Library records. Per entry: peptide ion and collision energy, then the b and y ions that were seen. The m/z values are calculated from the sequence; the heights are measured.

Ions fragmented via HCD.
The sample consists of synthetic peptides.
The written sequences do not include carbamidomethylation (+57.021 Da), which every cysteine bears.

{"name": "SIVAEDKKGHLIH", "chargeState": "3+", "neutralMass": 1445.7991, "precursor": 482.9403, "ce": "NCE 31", "ions": [[156.0768, 61.3, "y1+"], [201.1234, 34.6, "b2+"], [260.1555, 0.7, "y4++"], [269.1608, 9.1, "y2+"], [288.6663, 0.8, "y5++"], [300.1918, 5.1, "b3+"], [371.2289, 0.7, "b4+"], [382.2449, 2.4, "y3+"], [416.7612, 9.9, "y7++"], [474.2747, 8.0, "y8++"], [519.3038, 1.7, "y4+"], [538.7960, 11.3, "y9++"], [574.3146, 52.2, "y10++"], [576.3253, 8.1, "y5+"], [623.8488, 100.0, "y11++"], [680.3908, 2.2, "y12++"], [704.4202, 7.0, "y6+"], [832.5152, 3.1, "y7+"], [947.5421, 2.9, "y8+"], [1076.5847, 2.1, "y9+"]]}

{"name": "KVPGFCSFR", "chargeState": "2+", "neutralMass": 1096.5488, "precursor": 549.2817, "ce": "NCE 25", "ions": [[175.1190, 0.6, "y1+"], [228.1707, 13.2, "b2+"], [325.2234, 0.2, "b3+"], [409.2194, 0.5, "y3+"], [435.7000, 100.0, "y7++"], [485.2342, 6.2, "y8++"], [569.2501, 1.5, "y4+"], [716.3185, 1.2, "y5+"], [773.3399, 2.9, "y6+"], [870.3927, 66.7, "y7+"], [923.4444, 0.2, "b8+"], [969.4611, 3.6, "y8+"]]}

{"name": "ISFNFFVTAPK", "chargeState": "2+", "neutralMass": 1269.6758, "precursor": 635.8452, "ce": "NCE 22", "ions": [[147.1128, 3.5, "y1+"], [201.1234, 100.0, "b2+"], [244.1656, 68.5, "y2+"], [315.2027, 43.1, "y3+"], [348.1918, 7.1, "b3+"], [405.2314, 1.0, "y7++"], [416.2504, 45.9, "y4+"], [462.2347, 25.2, "b4+"], [515.3188, 34.0, "y5+"], [535.7871, 99.7, "y9++"], [579.3031, 21.9, "y10++"], [609.3031, 19.3, "b5+"], [662.3872, 92.1, "y6+"], [756.3715, 5.8, "b6+"], [809.4556, 59.4, "y7+"], [855.4399, 4.9, "b7+"], [923.4985, 69.0, "y8+"], [956.4876, 3.8, "b8+"], [1027.5248, 7.8, "b9+"], [1070.5669, 97.8, "y9+"], [1124.5775, 0.8, "b10+"], [1157.5990, 72.8, "y10+"]]}

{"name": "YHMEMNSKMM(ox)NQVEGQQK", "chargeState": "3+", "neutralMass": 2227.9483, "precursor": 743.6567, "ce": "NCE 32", "ions": [[147.1128, 8.7, "y1+"], [275.1714, 6.4, "y2+"], [301.1295, 100.0, "b2+"], [432.1700, 20.5, "b3+"], [460.2514, 19.6, "y4+"], [561.2126, 6.2, "b4+"], [589.2940, 19.3, "y5+"], [650.2531, 2.7, "b10++"], [688.3624, 15.4, "y6+"], [712.3370, 9.0, "y12++"], [769.3585, 6.1, "y13++"], [771.3038, 3.4, "b12++"], [806.2960, 2.8, "b6+"], [816.4210, 2.5, "y7+"], [820.8380, 2.1, "b13++"], [834.8787, 8.2, "y14++"], [885.3593, 2.6, "b14++"], [893.3281, 3.4, "b7+"], [899.4000, 11.9, "y15++"], [930.4639, 9.8, "y8+"], [964.9203, 45.2, "y16++"], [1077.4994, 6.4, "y9+"], [1208.5398, 6.7, "y10+"]]}

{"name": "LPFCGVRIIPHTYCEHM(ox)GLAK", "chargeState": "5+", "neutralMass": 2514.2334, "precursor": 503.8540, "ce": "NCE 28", "ions": [[147.1128, 58.9, "y1+"], [211.1441, 45.6, "b2+"], [218.1499, 20.6, "y2+"], [331.2340, 7.1, "y3+"], [336.6785, 13.8, "y6++"], [388.2554, 29.5, "y4+"], [409.1829, 9.5, "y10+++"], [415.7207, 18.9, "b7++"], [430.9095, 10.2, "b11+++"], [472.2628, 79.3, "b8++"], [487.2201, 34.1, "y12+++"], [528.8048, 8.4, "b9++"], [535.2908, 28.1, "y5+"], [562.7468, 35.3, "y9++"], [613.2706, 91.9, "y10++"], [614.6432, 14.4, "y15+++"], [645.8606, 9.6, "b11++"], [660.9905, 12.2, "b16+++"], [666.6731, 31.9, "y17+++"], [681.8001, 12.6, "y11++"], [720.0167, 100.0, "y18+++"], [729.0095, 25.9, "b18+++"], [730.3265, 34.0, "y12++"], [769.0395, 66.2, "y19+++"], [943.5182, 15.0, "b8+"], [961.4230, 16.8, "y8+"]]}